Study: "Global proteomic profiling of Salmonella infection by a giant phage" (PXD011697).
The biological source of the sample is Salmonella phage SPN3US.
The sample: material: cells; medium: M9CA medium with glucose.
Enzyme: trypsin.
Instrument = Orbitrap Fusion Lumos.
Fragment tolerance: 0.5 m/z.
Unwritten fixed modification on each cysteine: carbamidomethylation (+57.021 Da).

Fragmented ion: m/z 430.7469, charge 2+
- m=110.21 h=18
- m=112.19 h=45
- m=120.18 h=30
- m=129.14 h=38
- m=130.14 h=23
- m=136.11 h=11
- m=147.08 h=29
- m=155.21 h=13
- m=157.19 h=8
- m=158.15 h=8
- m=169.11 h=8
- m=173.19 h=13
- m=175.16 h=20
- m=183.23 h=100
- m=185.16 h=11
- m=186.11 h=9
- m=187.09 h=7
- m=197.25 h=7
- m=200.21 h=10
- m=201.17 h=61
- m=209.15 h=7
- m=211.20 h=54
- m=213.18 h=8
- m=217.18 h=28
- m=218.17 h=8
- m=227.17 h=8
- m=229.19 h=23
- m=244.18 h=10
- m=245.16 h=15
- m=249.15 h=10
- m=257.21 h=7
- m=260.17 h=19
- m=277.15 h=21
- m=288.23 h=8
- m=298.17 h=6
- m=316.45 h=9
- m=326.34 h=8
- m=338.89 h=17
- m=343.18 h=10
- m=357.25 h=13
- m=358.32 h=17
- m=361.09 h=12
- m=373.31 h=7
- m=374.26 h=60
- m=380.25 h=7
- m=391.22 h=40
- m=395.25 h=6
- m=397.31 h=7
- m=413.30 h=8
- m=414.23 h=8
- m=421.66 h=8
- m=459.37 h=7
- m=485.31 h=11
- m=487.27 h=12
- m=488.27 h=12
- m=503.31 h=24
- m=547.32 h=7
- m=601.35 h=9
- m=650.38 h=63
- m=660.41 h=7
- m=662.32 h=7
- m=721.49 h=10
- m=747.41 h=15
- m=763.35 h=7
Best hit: (+26)-LAFENLK
Conf.: strong
Other possibilities: none in contention
Theoretical neutral mass: 859.4804 Da
Mass error: -1.3 ppm
Backbone bonds with an ion: 6 of 6
Measured neutral mass: 859.479 Da
Fragment matches: 112.19 (a1), 120.18 (imm(F)), 129.14 (y1-H2O), 147.08 (y1), 183.23 (a2), 211.20 (b2), 260.17 (y2), 357.25 (y3-NH3), 358.32 (b3), 374.26 (y3), 421.66 (precursor-H2O(2+)), 459.37 (a4), 485.31 (y4-H2O), 487.27 (b4), 503.31 (y4), 601.35 (b5), 650.38 (y5), 721.49 (y6)